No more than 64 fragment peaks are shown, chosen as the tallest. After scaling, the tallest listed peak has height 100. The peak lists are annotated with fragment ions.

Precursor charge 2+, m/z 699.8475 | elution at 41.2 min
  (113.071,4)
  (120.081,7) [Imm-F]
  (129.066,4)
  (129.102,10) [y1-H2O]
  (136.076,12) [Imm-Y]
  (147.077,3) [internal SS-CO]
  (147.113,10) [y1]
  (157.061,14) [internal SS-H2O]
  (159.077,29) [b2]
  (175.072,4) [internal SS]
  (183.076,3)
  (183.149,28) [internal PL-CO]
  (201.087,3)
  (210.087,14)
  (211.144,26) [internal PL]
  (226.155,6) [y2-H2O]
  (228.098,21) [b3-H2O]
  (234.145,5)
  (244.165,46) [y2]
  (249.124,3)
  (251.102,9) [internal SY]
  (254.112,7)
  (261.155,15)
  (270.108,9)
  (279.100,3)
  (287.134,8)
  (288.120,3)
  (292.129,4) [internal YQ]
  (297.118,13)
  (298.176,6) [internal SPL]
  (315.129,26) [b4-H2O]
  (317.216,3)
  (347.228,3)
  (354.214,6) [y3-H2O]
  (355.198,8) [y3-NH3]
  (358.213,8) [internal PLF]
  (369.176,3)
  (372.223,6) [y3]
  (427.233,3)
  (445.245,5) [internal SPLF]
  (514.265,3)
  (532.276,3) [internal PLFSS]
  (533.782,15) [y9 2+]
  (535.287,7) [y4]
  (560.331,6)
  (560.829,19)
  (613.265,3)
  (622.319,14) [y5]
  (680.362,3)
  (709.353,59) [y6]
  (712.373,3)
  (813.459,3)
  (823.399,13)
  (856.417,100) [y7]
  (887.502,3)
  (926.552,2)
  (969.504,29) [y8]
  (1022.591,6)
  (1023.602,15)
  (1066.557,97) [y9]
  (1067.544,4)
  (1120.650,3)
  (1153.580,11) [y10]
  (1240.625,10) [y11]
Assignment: ASSSPLFSSYQPK
Est. probability: 99%
Precursor mass error: -1.6 ppm | Share of listed intensity explained: 77% | Backbone bonds with an ion: 11 of 12 | Order not fixed by the main ion series: A1-S2

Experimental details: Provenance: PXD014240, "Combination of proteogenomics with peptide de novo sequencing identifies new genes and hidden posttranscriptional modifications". The material is from Sordaria macrospora. Digestion was done with trypsin.